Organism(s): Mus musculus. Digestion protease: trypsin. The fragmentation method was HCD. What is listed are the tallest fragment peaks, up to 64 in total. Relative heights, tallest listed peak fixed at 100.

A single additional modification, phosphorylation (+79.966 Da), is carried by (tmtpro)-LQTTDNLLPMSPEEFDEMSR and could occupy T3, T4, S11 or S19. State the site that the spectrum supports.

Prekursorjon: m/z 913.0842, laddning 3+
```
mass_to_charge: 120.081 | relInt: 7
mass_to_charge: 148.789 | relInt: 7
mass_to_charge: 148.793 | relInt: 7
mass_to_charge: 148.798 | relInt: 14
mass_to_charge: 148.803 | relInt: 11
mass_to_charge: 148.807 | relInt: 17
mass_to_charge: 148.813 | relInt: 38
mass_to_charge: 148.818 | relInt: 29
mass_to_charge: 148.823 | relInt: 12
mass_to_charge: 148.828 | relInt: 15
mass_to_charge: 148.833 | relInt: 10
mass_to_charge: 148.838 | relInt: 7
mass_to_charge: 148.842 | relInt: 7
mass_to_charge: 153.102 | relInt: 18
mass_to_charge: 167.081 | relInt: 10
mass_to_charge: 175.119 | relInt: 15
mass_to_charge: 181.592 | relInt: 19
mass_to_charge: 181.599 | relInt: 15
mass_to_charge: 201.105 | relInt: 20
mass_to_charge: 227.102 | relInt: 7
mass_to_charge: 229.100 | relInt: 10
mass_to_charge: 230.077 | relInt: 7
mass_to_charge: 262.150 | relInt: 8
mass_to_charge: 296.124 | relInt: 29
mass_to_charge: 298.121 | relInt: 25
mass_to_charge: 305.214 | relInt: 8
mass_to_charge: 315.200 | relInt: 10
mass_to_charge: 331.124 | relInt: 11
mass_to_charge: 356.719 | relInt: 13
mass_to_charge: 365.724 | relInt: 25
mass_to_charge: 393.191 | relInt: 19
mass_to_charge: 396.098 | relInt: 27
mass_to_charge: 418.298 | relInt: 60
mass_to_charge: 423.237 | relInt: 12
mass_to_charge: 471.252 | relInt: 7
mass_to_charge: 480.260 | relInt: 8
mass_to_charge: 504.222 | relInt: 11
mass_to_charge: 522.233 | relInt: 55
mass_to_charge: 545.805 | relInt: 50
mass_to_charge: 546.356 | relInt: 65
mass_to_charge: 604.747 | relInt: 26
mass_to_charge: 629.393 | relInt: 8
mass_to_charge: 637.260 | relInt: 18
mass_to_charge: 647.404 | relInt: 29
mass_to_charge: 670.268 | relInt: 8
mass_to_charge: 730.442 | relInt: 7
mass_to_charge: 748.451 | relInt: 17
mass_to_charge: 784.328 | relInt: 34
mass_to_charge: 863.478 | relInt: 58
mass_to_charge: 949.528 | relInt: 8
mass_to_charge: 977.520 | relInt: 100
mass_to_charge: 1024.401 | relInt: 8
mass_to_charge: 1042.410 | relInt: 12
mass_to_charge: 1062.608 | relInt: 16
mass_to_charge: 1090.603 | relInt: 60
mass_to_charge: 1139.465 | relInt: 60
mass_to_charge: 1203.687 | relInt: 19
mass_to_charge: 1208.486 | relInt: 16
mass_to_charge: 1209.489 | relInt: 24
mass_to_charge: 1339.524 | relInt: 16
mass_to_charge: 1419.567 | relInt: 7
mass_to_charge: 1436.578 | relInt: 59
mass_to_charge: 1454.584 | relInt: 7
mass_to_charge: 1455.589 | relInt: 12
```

Evidence: b5 at 863.478, b6 at 977.520 and b7 at 1090.603. Fits S11. Does not fit T4. The signal assigned to b5 at 863.478, b6 at 977.520 and b7 at 1090.603 is compatible with S11 and not with T3. With the modification on S11 there is a fit to y4 at 522.233, y6 at 784.328 and y9 at 1139.465; with it on S19 there is not. The modification lies on S11, hence (tmtpro)-LQTTDNLLPMS(ph)PEEFDEMSR.

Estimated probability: 0.99
Matched peaks: 175.119 [y1], 262.150 [y2], 393.191 [y3], 522.233 [y4], 637.260 [y5], 784.328 [y6], 1042.410 [y8], 1139.465 [y9], 418.298 [b1], 546.356 [b2], 647.404 [b3], 748.451 [b4], 863.478 [b5], 977.520 [b6], 1090.603 [b7], 1203.687 [b8], 504.222 [y4-H2O], 1024.401 [y8-H2O], 1208.486 [y10-H3PO4], 604.747 [y10-H3PO4(2+)], 1339.524 [y11-H3PO4], 670.268 [y11-H3PO4(2+)], 1436.578 [y12-H3PO4], 629.393 [b3-H2O], 730.442 [b4-H2O], 949.528 [a6], 1062.608 [a7], 201.105 [PM-CO internal], 227.102 [PE internal], 229.100 [PM internal], 230.077 [DN internal], 331.124 [TDN internal], 396.098 [PMS(ph) internal], 120.081 [immonium F], 305.214 [whole tag], 1209.489 [y10-H3PO4+i]